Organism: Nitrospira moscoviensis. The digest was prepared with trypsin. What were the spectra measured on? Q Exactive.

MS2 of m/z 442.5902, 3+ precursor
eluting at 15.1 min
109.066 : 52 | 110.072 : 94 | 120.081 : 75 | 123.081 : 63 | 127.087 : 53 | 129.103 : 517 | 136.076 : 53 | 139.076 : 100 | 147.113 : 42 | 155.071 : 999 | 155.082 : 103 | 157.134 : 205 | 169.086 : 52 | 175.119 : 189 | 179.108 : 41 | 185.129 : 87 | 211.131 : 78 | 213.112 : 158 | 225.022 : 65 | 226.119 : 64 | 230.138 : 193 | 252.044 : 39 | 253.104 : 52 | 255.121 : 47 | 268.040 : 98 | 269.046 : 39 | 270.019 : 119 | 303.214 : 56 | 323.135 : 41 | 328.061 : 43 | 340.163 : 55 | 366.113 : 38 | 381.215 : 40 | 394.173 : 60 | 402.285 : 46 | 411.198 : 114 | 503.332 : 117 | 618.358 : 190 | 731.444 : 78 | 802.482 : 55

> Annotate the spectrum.
175.119 → y1 +R
303.214 → y2 +K
402.285 → y3 +V
503.332 → y4 +T
618.358 → y5 +D
731.444 → y6 +L
802.482 → y7 +A
381.215 → y11^3
185.129 → b2 +LA
157.134 → a2
226.119 → int. APG
340.163 → int. PGAN
411.198 → int. PGANA

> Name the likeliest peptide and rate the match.
LAPGANALDTVKR (0.99)